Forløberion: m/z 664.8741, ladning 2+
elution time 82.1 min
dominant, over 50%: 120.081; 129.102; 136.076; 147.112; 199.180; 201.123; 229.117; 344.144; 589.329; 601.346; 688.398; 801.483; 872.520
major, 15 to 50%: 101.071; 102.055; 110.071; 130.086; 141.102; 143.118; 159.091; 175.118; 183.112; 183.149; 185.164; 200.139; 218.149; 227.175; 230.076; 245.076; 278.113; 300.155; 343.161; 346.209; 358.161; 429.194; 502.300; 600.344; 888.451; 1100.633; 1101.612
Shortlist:
1. VEDLALVSGVGAAK, 99%
Modifications: none
Theoretical neutral mass: 1327.7347 Da
Precursor mass error: -0.8 ppm
Cleavages seen: 10 of 13
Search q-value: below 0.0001
Neutral mass: 1327.734 Da
Peak labels: 344.144 is b3; 129.102 is y1-H2O; 201.123 is a2; 801.483 is y9; 589.329 is y7; 229.117 is b2; 688.398 is y8; 872.520 is y10; 147.112 is y1; 1100.633 is y12; 346.209 is y4; 502.300 is y6; 300.155 is int(DLA); 130.086 is y1-NH3; 200.139 is y2-H2O; 218.149 is y2; 429.194 is int(EDLA); 102.055 is imm(E); 358.161 is int(EDL); 245.076 is int(ED)

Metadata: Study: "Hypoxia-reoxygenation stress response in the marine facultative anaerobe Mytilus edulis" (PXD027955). Taxon: Mytilus edulis. The sample: material: digestive gland mitochondria; extract: phosphoprotein enrichment; treatment: hypoxia-reoxygenation (10 min anoxia, 15 min reoxygenation). Digestion: trypsin. Source instrument: Q Exactive.